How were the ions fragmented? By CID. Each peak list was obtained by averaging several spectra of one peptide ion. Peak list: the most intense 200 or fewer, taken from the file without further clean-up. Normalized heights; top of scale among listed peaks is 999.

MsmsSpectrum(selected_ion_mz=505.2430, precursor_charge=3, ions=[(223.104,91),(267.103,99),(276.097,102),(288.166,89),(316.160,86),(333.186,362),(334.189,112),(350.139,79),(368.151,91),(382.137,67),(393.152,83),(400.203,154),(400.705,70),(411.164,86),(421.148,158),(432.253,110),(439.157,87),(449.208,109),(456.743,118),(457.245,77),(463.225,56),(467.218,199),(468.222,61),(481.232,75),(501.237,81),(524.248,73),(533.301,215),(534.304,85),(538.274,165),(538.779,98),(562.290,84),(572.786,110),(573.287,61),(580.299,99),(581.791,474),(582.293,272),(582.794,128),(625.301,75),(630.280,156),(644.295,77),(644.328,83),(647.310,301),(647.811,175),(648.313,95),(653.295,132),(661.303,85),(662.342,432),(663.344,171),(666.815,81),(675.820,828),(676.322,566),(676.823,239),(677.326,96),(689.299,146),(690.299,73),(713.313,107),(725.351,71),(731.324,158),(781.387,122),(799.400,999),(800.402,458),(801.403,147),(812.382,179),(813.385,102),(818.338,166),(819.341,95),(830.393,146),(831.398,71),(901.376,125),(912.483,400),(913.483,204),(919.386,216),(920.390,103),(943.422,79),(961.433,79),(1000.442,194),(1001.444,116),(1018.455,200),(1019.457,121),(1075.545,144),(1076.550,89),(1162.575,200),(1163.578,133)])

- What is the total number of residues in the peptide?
  12 amino acid residues.

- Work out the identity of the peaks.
  333.186 (y2 +WK) | 432.253 (y3 +V) | 533.301 (y4 +T) | 662.342 (y5 +E) | 799.400 (y6 +H) | 400.203 (y6++) | 912.483 (y7 +I) | 456.743 (y7++) | 1075.545 (y8 +Y) | 538.274 (y8++) | 1162.575 (y9 +S) | 581.791 (y9++) | 647.310 (y10++ +M) | 675.820 (y11++ +G) | 439.157 (b4) | 316.160 (y2-NH3) | 644.328 (y5-H2O) | 781.387 (y6-H2O) | 572.786 (y9-H2O++) | 666.815 (y11-H2O++) | 421.148 (b4-H2O) | 411.164 (a4) | 267.103 (internal HE) | 276.097 (internal GMS) | 350.139 (internal HET-H2O) | 368.151 (internal HET) | 382.137 (internal MSY) | 467.218 (internal HETV) | 481.232 (internal IHET) | 501.237 (internal SYIH) | 334.189 (y2 M+1) | 400.705 (y6++ M+1) | 457.245 (y7++ M+1) | 468.222 (internal HETV M+1) | 534.304 (y4 M+1) | 538.779 (y8++ M+1) | 573.287 (y9-H2O++ M+1) | 582.293 (y9++ M+1) | 582.794 (y9++ M+2) | 647.811 (y10++ M+1) | 648.313 (y10++ M+2) | 663.344 (y5 M+1) | 676.322 (y11++ M+1) | 676.823 (y11++ M+2) | 677.326 (y11++ M+3) | 800.402 (y6 M+1) | 801.403 (y6 M+2) | 913.483 (y7 M+1) | 1076.550 (y8 M+1) | 1163.578 (y9 M+1)

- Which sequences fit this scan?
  {"YGMSYIHETVWK": "very strong"}

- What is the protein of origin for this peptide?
  Phosphoenolpyruvate carboxylase 1 (PEP1, P04711), residues 243 to 254.

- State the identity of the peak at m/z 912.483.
  m/z: 912.483 | Ion: y7 | Description: the last 7 residues (IHETVWK), charge 1+

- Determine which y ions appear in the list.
  y2, y3, y4, y5, y6, y7, y8, y9, y10 and y11.

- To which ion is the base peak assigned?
  m/z 799.400 is identified as y6, representing the last 6 residues (HETVWK), charge 1+.